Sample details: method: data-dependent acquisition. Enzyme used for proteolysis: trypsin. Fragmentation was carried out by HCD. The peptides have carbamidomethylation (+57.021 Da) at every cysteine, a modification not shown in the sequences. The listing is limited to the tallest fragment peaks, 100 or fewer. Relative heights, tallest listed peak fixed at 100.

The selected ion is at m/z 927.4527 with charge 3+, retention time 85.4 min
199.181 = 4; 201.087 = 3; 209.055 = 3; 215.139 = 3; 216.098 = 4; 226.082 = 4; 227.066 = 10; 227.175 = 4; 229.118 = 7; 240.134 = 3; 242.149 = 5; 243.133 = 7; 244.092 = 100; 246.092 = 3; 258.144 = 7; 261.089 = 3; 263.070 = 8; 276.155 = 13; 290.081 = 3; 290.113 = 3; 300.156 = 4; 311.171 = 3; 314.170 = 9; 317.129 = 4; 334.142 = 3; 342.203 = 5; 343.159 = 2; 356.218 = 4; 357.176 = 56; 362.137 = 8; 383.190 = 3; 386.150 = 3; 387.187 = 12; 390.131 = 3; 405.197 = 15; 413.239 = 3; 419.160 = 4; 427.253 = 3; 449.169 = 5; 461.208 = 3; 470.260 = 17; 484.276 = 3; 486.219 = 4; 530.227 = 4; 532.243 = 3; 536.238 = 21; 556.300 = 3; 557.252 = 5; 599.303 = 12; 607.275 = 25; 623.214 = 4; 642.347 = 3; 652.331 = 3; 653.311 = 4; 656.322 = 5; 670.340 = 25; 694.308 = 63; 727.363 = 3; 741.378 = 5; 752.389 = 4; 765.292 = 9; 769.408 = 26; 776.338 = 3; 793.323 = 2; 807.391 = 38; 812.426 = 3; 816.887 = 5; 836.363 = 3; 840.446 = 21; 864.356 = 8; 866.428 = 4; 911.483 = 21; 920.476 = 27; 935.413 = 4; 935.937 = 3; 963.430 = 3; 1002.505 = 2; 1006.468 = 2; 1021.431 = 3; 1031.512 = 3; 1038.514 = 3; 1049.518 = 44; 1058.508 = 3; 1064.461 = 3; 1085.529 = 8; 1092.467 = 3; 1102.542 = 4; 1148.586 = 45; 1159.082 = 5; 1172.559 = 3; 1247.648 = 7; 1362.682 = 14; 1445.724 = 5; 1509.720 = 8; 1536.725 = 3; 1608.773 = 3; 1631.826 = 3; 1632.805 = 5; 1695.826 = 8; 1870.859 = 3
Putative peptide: unassigned
Measured neutral mass: 2779.336 Da